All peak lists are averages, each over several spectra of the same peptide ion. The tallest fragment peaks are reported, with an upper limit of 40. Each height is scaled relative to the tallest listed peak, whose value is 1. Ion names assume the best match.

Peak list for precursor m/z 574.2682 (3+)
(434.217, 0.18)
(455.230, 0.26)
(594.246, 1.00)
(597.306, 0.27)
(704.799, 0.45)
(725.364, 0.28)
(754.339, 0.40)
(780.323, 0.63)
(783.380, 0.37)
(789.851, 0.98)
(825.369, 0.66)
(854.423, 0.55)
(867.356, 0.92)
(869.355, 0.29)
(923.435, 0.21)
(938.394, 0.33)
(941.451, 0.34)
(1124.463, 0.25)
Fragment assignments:
y4	434.217
y5	594.246
y6	780.323
y7	867.356
y8	938.394
y9	1124.463
y11(2+)	704.799
y12(2+)	754.339
y13(2+)	789.851
y14(2+)	825.369
b6	597.306
b7	783.380
b8	854.423
b9	941.451
b9-H2O	923.435
internal-AVHF	455.230
Proposed peptides:
* AAAVHFWASWC[Carbamidomethyl]EASK - 99%
Modified residues: carbamidomethylation on C11
Elemental formula: C79H109N21O21S
Bonds covered: 10 of 14

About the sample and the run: Sampled organism(s): Zea mays. Fragmentation technique: CID.